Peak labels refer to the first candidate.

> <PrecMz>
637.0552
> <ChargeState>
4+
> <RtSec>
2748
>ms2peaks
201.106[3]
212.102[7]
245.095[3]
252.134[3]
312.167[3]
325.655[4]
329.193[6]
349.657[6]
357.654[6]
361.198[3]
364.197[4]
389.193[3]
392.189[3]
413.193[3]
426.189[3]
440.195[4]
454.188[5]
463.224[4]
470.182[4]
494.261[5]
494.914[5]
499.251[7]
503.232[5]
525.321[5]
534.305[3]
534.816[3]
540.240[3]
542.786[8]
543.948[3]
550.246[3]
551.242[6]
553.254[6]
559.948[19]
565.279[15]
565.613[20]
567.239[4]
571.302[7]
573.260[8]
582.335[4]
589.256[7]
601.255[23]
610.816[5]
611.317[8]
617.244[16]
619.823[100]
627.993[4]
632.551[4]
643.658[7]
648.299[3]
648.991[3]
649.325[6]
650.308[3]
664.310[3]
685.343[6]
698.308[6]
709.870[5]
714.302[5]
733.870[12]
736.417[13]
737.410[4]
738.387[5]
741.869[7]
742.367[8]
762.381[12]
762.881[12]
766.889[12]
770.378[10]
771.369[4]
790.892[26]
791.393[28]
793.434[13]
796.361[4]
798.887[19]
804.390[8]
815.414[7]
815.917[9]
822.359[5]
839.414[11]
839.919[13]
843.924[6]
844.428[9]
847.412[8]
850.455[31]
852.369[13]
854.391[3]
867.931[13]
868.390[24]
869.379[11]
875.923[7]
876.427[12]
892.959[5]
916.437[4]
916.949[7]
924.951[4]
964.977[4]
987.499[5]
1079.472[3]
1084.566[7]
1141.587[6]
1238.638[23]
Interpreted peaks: 329.19 y3; 525.32 y5; 582.34 y6; 736.42 y8; 793.43 y9; 850.46 y10; 987.50 y11; 494.26 y11^2+; 1084.57 y12; 542.79 y12^2+; 1141.59 y13; 571.30 y13^2+; 1238.64 y14; 619.82 y14^2+; 685.34 y15^2+; 733.87 y16^2+; 762.38 y17^2+; 790.89 y18^2+; 839.41 y19^2+; 559.95 y19^3+; 867.93 y20^2+; 964.98 y22^2+; 643.66 y22^3+; 470.18 b4; 617.24 b5; 714.30 b6; 357.65 b6^2+; 1079.47 b11; 540.24 b11^2+; 312.17 y3-NH3; 553.25 b5-CH4SO; 650.31 b6-CH4SO; 589.26 a5; 632.55 p-H2O^4+; 212.10 internal GPG; 252.13 internal PPG; 389.19 internal PGPH; 413.19 internal QHF; 440.20 internal PGGPM; 762.88 y17^2+ isotope; 791.39 y18^2+ isotope; 839.92 y19^2+ isotope
Best candidate: GM[Oxidation]QHFPPGPGGPMPGPHGGPGGPVGPR (very strong)
Calculated mass: 2544.1903 Da
Error: +0.5 ppm
Share of listed intensity explained: 54%
Protein match: Serine/threonine-protein phosphatase 1 regulatory subunit 10 (PPP1R10, Q96QC0)
Position in protein: 639-665
Neutral mass: 2544.192 Da
Stretches of unproven order: G1-H4, P20-G21, P23-V24, G25-R27

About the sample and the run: Sample source (organism): Homo sapiens. The proteins underwent trypsin digestion. Fragmentation used: HCD.